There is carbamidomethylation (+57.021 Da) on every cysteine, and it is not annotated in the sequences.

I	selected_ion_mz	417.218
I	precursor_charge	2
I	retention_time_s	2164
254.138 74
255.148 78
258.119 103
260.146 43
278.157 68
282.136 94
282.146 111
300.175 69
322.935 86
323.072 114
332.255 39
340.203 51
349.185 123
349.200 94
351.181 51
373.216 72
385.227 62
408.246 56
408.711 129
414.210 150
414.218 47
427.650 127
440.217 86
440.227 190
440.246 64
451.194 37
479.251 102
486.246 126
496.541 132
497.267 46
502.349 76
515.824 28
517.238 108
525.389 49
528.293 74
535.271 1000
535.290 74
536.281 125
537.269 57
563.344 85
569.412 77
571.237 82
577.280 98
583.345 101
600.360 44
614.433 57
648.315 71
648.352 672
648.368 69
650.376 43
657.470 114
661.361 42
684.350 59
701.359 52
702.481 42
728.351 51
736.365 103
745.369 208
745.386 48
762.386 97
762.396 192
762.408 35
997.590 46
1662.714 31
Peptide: ANIWAMK [98%]
PTMs: none | Elemental formula: C38H60N10O9S | Monoisotopic mass: 832.4265 Da | Bond coverage: 5 of 6 | Organism: Candidatus Lokiarchaeum | Precursor neutral mass: 832.421 Da
Labelled peaks:
- 535.271: y4+
- 648.352: y5+
- 745.369: y6-NH3+
- 762.396: y6+
- 414.210: int. NIW
- 408.711: p-NH3++
- 349.185: y3+
- 282.146: b3-NH3+
- 278.157: y2+

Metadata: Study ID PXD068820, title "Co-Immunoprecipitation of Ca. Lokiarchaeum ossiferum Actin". The sample was taken from Candidatus Lokiarchaeum ossiferum. The study asks which proteins interact with the archaeal actin homologue (Lokiactin) in the Asgard archaeon Candidatus Lokiarchaeum ossiferum, as part of work on actin-dependent protrusion dynamics and crawling motility. Formaldehyde-crosslinked enrichment cultures were lysed, and Lokiactin complexes were immunoprecipitated with an anti-Lokiactin antibody, with IgG beads as the negative control, in replicate pull-downs. Conditions of this sample: material: formaldehyde-crosslinked cell lysate; treatment: anti-Lokiactin antibody pull-down; extract: immunoprecipitation, on-bead digest. Proteolysis: trypsin. Mass spectrometer used: timsTOF HT.